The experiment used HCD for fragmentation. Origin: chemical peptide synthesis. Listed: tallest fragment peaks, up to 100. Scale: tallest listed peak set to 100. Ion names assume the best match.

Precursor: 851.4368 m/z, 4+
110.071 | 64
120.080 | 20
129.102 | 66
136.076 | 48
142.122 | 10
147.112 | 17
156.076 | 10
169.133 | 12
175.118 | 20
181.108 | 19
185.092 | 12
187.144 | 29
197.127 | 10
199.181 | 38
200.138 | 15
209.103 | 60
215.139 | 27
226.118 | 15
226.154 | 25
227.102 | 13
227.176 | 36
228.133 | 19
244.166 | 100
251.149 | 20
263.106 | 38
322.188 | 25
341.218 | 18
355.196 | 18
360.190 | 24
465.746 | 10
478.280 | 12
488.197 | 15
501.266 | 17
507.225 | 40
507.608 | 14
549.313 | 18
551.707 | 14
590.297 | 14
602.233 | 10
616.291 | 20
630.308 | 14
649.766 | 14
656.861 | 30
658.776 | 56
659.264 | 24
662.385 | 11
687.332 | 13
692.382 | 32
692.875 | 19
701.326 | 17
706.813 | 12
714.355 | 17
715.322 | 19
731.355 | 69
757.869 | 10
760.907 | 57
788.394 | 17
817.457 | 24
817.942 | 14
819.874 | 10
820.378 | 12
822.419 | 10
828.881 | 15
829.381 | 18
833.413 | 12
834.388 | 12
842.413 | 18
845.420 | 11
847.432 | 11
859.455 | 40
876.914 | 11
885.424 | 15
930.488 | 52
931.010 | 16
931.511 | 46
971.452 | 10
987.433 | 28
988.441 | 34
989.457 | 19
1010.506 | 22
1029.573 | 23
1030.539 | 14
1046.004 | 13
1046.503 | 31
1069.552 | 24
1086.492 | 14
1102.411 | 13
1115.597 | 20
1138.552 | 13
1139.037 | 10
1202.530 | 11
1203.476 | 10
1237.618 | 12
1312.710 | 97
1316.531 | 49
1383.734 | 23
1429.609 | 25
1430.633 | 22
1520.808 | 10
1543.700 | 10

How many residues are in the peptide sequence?
30 amino acid residues.

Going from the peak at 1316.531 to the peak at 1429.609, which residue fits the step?
The match is leucine or isoleucine (L/I): gap 113.078, residue mass 113.084.

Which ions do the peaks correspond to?
y1 +K 147.112
y2 +P 244.166
y4 +QE 501.266
y5 +E 630.308
y6 +T 731.355
y7 +K 859.455
y8 +A 930.488
y8++ 465.746
y9 +V 1029.573
y12 +PSV 1312.710
y12++ 656.861
y13 +A 1383.734
y13++ 692.382
y14 +H 1520.808
y14++ 760.907
y14+++ 507.608
y15++ +I 817.457
y17++ +NL 931.010
b2 +LT 215.139
b6 714.355
b7 +Q 842.413
b8 +E 971.452
b9 +D 1086.492
b11 +DD 1316.531
b11++ 658.776
b12 +L 1429.609
b12++ 715.322
b14++ +LN 828.881
b15++ +L 885.424
b17++ +IH 1010.506
b18++ +A 1046.004
y1-H2O 129.102
y2-H2O 226.154
y3-H2O 355.196
b2-H2O 197.127
b3-H2O 360.190
b11-H2O++ 649.766
b12-NH3++ 706.813
b14-H2O++ 819.874
b14-NH3++ 820.378
b15-NH3++ 876.914
a2 187.144
internal HA-CO 181.108
internal PS 185.092
internal LL-CO 199.181
internal AK 200.138
internal HA 209.103
internal EP 227.102
internal LL 227.176
internal LN 228.133
internal IH 251.149
internal IHA 322.188
internal LLN 341.218
internal NLIH 478.280
internal TEQE 488.197
imm(H) 110.071
imm(Y) 136.076
b14++ isotope 829.381
b18++ isotope 1046.503

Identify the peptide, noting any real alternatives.
LTYAQHQEDDDLLNLIHAPSVVAKTEQEPK
How sure: confident, 99%
Competing matches: nothing close

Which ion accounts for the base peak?
You are looking at y2 at m/z 244.166, which corresponds to the last 2 residues (PK), charge 1+.

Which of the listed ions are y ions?
y1, y2, y4, y5, y6, y7, y8, y9, y12, y13, y14, y15 and y17.

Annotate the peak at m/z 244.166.
m/z 244.166 is assigned as y2, that is, the last 2 residues (PK), charge 1+.